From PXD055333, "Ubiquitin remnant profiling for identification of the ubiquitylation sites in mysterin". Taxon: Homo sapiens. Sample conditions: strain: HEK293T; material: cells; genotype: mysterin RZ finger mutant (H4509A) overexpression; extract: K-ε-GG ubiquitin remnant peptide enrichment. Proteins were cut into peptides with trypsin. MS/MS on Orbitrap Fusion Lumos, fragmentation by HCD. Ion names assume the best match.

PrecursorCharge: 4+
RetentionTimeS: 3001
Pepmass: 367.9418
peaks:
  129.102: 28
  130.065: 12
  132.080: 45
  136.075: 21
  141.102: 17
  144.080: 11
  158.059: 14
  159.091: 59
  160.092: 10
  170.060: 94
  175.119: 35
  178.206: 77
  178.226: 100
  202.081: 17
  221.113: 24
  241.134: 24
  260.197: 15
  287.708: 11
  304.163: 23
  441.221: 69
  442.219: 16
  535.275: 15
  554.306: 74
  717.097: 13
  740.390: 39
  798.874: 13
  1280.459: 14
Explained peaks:
- 175.119: y1 +R
- 304.163: y2 +E
- 441.221: y3 +H
- 221.113: y3^2
- 554.306: y4 +L
- 740.390: y5 +W
- 159.091: W immonium
- 160.092: W immonium isotope
Peptide: WVSNK(+114.04)WLHER
Confidence in the match: 99%
Close rivals: none in contention
Chemical formula: C67H97N21O17
Explained intensity: 37%
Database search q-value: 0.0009
Protein match: Prolyl 4-hydroxylase subunit alpha-1 (P4HA1, P13674)
Taxon: Homo sapiens
Neutral mass: 1467.738 Da